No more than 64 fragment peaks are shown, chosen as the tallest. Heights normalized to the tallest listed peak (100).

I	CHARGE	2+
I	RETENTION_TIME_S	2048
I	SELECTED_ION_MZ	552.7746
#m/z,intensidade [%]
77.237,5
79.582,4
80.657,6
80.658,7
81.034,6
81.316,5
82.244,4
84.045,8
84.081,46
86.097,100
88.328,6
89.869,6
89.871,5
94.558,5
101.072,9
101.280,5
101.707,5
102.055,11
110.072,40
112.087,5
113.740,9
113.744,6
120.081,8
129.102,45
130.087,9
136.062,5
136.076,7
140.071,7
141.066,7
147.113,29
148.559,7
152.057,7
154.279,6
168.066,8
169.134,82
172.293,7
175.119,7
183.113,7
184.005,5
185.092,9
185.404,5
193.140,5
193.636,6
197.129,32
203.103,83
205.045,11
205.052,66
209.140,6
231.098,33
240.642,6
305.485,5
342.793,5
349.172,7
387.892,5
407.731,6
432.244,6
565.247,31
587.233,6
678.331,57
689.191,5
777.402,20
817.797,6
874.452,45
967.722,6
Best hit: TEPVLSESDK
Certainty: very strong, 99%
Modifications: none
Molecular formula: C46H77N11O20
Calculated monoisotopic mass: 1103.5346 Da
Backbone bonds with an ion: 6 of 9
Neutral mass: 1103.535 Da
Fragment matches:
immonium L/I 86.097
a2 203.103
internal-PV-CO 169.134
y6 678.331
immonium K-NH3 84.081
y1-H2O 129.102
y8 874.452
b2 231.098
internal-PV 197.129
y5 565.247
y1 147.113
y7 777.402
immonium E 102.055
y1-NH3 130.087
immonium E-H2O 84.045
y3 349.172

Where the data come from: Enzyme used for proteolysis: trypsin. Source instrument: Q Exactive.